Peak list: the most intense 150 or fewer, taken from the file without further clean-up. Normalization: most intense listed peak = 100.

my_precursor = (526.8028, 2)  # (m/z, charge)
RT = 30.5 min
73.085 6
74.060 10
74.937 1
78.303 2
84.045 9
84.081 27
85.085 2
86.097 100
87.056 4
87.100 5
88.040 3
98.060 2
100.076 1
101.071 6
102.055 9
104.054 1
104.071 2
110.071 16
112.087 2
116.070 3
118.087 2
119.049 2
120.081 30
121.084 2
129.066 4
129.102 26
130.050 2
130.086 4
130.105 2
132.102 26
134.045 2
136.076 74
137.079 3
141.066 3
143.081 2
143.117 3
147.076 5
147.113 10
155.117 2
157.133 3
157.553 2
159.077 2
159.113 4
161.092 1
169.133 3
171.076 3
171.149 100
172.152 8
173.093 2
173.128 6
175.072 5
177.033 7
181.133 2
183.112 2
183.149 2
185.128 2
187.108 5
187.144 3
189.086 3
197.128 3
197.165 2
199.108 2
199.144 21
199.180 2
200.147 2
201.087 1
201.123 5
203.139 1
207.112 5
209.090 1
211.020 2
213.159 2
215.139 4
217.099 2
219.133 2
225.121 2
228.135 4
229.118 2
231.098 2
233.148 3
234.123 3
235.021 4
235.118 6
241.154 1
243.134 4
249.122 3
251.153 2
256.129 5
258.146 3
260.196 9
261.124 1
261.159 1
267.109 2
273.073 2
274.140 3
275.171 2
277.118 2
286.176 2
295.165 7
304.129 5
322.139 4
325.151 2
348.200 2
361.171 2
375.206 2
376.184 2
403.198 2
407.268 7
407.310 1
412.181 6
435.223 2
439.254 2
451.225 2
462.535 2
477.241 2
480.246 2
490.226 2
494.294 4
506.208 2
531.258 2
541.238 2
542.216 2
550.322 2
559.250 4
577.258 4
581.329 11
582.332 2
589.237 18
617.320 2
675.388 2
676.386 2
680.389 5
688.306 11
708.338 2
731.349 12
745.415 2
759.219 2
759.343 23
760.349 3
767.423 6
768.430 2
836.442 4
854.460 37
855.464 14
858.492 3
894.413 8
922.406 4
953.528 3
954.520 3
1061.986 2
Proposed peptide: VVSSVSSFLK (very strong)
Precursor error: -0.3 ppm
Matched intensity: 51%
Backbone bonds with an ion: 9 of 9
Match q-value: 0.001
Taxon: Homo sapiens
Observed mass: 1051.591 Da
Explained peaks: imm K-NH3 84.081 | imm K-NH3 isotope 85.085 | imm L/I 86.097 | imm L/I isotope 87.100 | imm F 120.081 | imm F isotope 121.084 | y1-H2O 129.102 | y1-NH3 130.086 | y1-H2O isotope 130.105 | SS-CO internal 147.076 | y1 147.113 | VS-CO internal 159.113 | a2 171.149 | a2 isotope 172.152 | SS internal 175.072 | b2-H2O 181.133 | VS internal 187.108 | b2 199.144 | b2 isotope 200.147 | VSS-H2O internal 256.129 | y2 260.196 | FL internal 261.159 | VSS internal 274.140 | b3 286.176 | SSF-H2O internal 304.129 | SSF internal 322.139 | SSVS internal 361.171 | y7-H2O++ 375.206 | y3 407.268 | SSFL internal 435.223 | y4 494.294 | y5 581.329 | y5 isotope 582.332 | y6 680.389 | y7 767.423 | y7 isotope 768.430 | y8-H2O 836.442 | y8 854.460 | y8 isotope 855.464 | y9 953.528

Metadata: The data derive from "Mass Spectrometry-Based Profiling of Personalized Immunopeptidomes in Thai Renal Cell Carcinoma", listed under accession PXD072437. The sample under study is from Homo sapiens. No protease step here; the peptides were measured undigested. Mass spectrometer: Q Exactive HF.